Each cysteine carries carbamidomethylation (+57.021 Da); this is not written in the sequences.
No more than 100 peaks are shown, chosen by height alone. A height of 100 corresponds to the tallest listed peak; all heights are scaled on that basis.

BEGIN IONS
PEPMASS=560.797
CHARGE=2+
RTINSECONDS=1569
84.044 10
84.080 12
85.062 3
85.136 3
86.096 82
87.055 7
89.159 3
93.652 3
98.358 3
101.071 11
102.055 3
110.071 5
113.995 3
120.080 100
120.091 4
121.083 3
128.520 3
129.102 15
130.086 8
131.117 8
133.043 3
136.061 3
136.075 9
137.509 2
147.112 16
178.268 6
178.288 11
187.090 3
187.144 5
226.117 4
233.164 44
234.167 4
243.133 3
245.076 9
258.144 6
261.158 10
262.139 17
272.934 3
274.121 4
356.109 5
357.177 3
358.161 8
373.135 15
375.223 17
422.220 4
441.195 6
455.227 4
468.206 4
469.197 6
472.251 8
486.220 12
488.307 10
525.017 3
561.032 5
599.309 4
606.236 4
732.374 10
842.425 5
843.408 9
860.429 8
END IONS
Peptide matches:
1. FLQDEIIDK [almost certain, 99%]
Modified residues: none | Monoisotopic mass: 1119.5812 Da | Explained intensity: 74% | Bonds covered: 6 of 8 | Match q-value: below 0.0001 | From protein: Sorting nexin-3 (SNX3, O60493) | Residues: 144-152 | Taxon: Homo sapiens | Specificity: one end was not made by the enzyme | Order taken from the database: F1-L2, D4-E5
Peak identities:
- imm E-H2O, 84.044
- imm K-NH3, 84.080
- imm L/I, 86.096
- imm Q, 101.071
- imm E, 102.055
- imm F, 120.080
- imm F isotope, 121.083
- y_1-H2O, 129.102
- y_1-NH3, 130.086
- y_1, 147.112
- a_2, 233.164
- a_2 isotope, 234.167
- int(EI), 243.133
- int(DE), 245.076
- b_2, 261.158
- y_2, 262.139
- int(LQD), 357.177
- int(DEI), 358.161
- int(QDE), 373.135
- y_3, 375.223
- int(LQDE), 486.220
- y_4, 488.307
- y_6, 732.374
- b_7-NH3, 842.425
- y_7-NH3, 843.408
- y_7, 860.429

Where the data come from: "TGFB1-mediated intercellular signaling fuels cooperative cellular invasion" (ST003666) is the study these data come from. Species: Homo sapiens. The sample: material: conditioned medium; strain: leader subpopulation. The enzyme used for digestion was trypsin. The peptide ions were fragmented by HCD; the mass spectrometer was Thermo Orbitrap Fusion Lumos Tribrid.